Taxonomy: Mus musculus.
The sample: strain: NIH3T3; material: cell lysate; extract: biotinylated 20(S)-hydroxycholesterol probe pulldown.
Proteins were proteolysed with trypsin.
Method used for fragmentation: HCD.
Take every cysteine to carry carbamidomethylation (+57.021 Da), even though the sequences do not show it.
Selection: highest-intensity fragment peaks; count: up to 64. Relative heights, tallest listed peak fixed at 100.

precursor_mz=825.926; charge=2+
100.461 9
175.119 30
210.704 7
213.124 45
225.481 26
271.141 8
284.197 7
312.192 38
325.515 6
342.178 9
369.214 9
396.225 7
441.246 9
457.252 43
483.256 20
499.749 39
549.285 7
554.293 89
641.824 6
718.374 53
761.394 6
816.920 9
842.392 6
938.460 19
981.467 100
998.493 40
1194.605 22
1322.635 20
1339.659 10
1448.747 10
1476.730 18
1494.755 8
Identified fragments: 175.12 is y1 +R, 457.25 is y5, 998.49 is y10, 499.75 is y10++, 549.29 is y11++ +V, 641.82 is y13++ +NA, 1339.66 is y14 +G, 213.12 is b2 +(ac)-AV, 312.19 is b3 +V, 369.21 is b4 +G, 483.26 is b5 +N, 554.29 is b6 +A, 1194.61 is b12, 1476.73 is b16, 981.47 is y10-NH3, 1322.64 is y14-NH3, 284.20 is a3, 1448.75 is a16, 816.92 is precursor-H2O++, 271.14 is internal VGN, 342.18 is internal VGNA
Sequence: (ac)-AVVGNAVPCGARPGGAR
Reliability: 99%
PTMs: acetylation on the N-terminus
Chemical formula: C68H115N25O21S
Calculated mass: 1649.8420 Da
Explained intensity: 79%
Backbone bonds with an ion: 8 of 16
Protein match: Endoplasmic reticulum transmembrane helix translocase (Atp13a1, Q9EPE9)